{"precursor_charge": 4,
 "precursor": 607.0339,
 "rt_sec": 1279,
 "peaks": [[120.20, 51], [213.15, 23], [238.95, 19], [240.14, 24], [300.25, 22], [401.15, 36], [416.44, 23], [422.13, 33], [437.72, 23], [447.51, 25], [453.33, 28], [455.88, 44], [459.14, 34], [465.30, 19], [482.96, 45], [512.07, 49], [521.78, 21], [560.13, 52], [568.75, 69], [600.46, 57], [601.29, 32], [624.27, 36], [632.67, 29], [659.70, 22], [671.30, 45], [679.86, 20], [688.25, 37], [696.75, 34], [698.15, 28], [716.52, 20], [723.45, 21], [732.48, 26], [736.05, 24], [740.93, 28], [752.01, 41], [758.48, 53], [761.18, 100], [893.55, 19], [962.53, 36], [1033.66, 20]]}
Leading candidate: QKHQTEASPEQQAGFSAAQTSGH, probability 99%
Elemental formula: C100H153N33O38
Calculated monoisotopic mass: 2424.1054 Da
Precursor mass error: +0.4 ppm
Intensity explained: 54%
Bond coverage: 11 of 22
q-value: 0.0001
Source protein: DUF1244 domain-containing protein (KEC54_15450, A0AAX3W9R0)
Precursor neutral mass: 2424.106 Da
Stretches of unproven order: Q1-S8, P9-E10, F15-S16, A18-Q19, G22-H23
Assigned peaks: y2 at 213.15, y3 at 300.25, y4 at 401.15, y6 at 600.46, y7 at 671.30, y9++ at 453.33, y10 at 962.53, y11 at 1033.66, b8++ at 455.88, b10++ at 568.75, b11++ at 632.67, b12++ at 696.75, b12+++ at 465.30, b13++ at 732.48, b14++ at 761.18, b2-NH3 at 240.14, b13-H2O++ at 723.45, y8 or y15++ at 758.48, Imm-F at 120.20

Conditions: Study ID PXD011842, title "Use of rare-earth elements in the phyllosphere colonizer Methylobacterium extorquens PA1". Biological source: Methylorubrum extorquens PA1. Sample details: strain: PA1; material: bacterial cells; setting: in planta (Arabidopsis thaliana phyllosphere). The peptides come from proteins digested with trypsin. Setup: Orbitrap Fusion, HCD. Fragment masses are of low resolution, good to about 0.5 m/z.